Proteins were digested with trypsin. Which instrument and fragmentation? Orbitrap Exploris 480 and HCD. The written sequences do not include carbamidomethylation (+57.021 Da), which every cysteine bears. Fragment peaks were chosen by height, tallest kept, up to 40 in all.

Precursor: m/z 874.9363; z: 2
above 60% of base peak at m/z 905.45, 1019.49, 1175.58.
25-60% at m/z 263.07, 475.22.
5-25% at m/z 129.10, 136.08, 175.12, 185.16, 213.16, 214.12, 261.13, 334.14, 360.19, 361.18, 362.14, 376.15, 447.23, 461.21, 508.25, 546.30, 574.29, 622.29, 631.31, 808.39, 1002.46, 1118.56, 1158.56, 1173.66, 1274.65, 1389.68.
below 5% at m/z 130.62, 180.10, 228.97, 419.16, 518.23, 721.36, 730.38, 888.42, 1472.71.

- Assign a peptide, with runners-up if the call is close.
  VLM[Oxidation]DVGVNPSVNFGER
Match confidence: secure, 99%

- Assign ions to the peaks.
  y1 175.12, y3 361.18, y4 508.25, y5 622.29, y6 721.36, y7 808.39, y8 905.45, y9 1019.49, y10 1118.56, y11 1175.58, y12 1274.65, y13 1389.68, b2 213.16, b3 360.19, b4 475.22, b5 574.29, b6 631.31, b7 730.38, y8-NH3 888.42, y9-NH3 1002.46, y11-NH3 1158.56, y14-CH4SO 1472.71, a2 185.16, a4 447.23, a5 546.30, internal VN 214.12, internal LM[Oxidation] 261.13, internal M[Oxidation]D 263.07, internal M[Oxidation]DV 362.14, internal LM[Oxidation]D 376.15, internal M[Oxidation]DVG 419.16

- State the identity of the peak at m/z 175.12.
  The annotation at m/z 175.12 is y1, which stands for the last residue (R), charge 1+.

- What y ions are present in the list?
  y1, y3, y4, y5, y6, y7, y8, y9, y10, y11, y12 and y13.

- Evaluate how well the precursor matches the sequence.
  +1.0 ppm, based on a calculated m/z of 874.9354.

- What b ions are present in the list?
  b2, b3, b4, b5, b6 and b7.